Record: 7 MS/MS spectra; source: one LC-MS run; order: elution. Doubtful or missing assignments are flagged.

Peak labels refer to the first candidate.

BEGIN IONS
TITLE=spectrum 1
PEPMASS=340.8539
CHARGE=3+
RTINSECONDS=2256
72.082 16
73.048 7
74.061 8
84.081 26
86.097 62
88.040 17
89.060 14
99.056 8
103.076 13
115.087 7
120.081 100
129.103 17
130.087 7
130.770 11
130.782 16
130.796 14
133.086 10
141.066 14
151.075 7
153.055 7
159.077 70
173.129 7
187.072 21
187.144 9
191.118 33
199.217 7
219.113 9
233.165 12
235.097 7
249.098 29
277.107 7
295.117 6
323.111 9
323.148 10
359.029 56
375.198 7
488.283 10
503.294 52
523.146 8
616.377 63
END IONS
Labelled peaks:
120.081	imm F
159.077	a2
616.377	y5
86.097	imm L/I
503.294	y4
191.118	AF-CO internal
84.081	imm K-NH3
187.072	b2
88.040	a1
129.103	y1-H2O
219.113	AF internal
74.061	y1++
130.087	y1-NH3
Leading candidate: DAAFLAREK
Probability correct: 80%
Also possible: none in contention

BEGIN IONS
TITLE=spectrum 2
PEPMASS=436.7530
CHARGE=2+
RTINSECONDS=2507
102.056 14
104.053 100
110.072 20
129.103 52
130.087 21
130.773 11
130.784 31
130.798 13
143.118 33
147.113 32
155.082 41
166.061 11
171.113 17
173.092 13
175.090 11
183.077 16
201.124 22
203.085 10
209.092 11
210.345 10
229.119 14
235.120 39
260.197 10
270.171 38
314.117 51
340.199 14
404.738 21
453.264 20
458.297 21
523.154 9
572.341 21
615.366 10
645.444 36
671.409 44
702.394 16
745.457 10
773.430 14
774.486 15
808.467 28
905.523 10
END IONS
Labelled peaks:
143.118	a2
110.072	imm H
171.113	b2
702.394	y6
340.199	y3
773.430	y7
615.366	y5
Leading candidate: VASFKHAL
Probability correct: 75%
Also possible: none in contention

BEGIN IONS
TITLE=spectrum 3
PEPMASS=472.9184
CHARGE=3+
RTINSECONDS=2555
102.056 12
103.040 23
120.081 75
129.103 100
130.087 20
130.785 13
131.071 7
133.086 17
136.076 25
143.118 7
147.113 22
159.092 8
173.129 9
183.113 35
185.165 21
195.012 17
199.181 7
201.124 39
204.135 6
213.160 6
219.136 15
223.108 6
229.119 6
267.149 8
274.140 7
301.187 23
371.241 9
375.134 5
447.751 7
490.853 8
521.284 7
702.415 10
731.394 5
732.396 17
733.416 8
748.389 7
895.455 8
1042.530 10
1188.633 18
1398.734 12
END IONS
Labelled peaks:
129.103	y1-H2O
120.081	imm F
201.124	a2
136.076	imm Y
147.113	y1
130.087	y1-NH3
1188.633	y8
102.056	a1
447.751	y6++
521.284	y7++
229.119	b2
Leading candidate: EVFFHRYYKK
Probability correct: 90%
Also possible: none in contention
PTMs: none
Matched intensity: 50%
Bond coverage: 4 of 9

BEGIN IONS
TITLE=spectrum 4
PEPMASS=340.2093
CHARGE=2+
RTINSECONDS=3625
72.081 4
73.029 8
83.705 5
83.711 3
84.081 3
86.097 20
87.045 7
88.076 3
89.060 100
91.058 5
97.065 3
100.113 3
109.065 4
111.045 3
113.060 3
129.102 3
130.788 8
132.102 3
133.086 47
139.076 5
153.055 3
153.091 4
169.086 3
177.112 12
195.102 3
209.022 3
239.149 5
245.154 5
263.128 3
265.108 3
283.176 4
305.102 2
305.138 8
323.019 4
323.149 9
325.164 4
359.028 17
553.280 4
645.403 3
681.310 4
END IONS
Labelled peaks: -
Leading candidate: not identified

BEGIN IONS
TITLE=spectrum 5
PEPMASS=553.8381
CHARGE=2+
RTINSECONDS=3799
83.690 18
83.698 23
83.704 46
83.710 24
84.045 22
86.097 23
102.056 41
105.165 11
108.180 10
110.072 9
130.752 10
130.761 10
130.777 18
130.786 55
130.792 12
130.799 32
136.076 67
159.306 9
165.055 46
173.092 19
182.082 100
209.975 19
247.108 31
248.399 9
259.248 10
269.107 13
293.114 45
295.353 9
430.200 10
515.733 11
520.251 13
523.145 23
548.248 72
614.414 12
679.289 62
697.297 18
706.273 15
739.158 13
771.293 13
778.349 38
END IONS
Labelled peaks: -
Leading candidate: none found

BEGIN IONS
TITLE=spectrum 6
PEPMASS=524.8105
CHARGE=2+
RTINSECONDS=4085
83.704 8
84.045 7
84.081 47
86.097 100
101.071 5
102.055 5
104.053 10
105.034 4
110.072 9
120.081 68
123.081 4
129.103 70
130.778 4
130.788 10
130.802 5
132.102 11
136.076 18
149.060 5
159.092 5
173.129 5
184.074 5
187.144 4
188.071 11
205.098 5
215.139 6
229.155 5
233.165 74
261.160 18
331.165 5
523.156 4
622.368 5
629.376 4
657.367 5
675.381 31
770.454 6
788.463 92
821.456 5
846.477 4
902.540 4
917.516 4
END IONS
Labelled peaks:
86.097	imm L/I
788.463	y7
233.165	a2
120.081	imm F
675.381	y6
261.160	b2
132.102	y1
84.045	imm Q-NH3
770.454	y7-H2O
657.367	y6-H2O
101.071	imm Q
846.477	b7
917.516	b8
Leading candidate: FIISRTQAL
Probability correct: 80%
Also possible: none in contention

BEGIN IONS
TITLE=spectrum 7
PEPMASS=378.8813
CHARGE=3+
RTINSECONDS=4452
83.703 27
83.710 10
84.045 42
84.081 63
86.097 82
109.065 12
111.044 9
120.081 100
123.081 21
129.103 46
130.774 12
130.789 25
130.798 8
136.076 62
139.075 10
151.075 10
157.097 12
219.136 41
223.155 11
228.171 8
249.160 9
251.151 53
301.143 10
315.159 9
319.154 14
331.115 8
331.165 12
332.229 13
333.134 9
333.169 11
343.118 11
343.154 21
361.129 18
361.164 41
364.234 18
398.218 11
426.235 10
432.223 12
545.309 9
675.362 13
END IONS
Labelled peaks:
120.081	imm F
86.097	imm L/I
84.081	imm K-NH3
136.076	imm Y
84.045	imm Q-NH3
364.234	IHL internal
432.223	y3
398.218	FIH internal
426.235	b4-NH3
545.309	y4
228.171	b2
Leading candidate: KVSQFIHLY
Probability correct: 80%
Also possible: none in contention

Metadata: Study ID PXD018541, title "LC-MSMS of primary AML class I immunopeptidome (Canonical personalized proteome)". Sample source (organism): Homo sapiens. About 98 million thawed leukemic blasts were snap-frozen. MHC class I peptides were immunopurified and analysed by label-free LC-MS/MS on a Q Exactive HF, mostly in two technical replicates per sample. Sample details: material: leukemic blasts; clinical group: acute myeloid leukemia; extract: MHC class I peptides. Protease digestion: not performed. Note that the instrument was Q Exactive HF.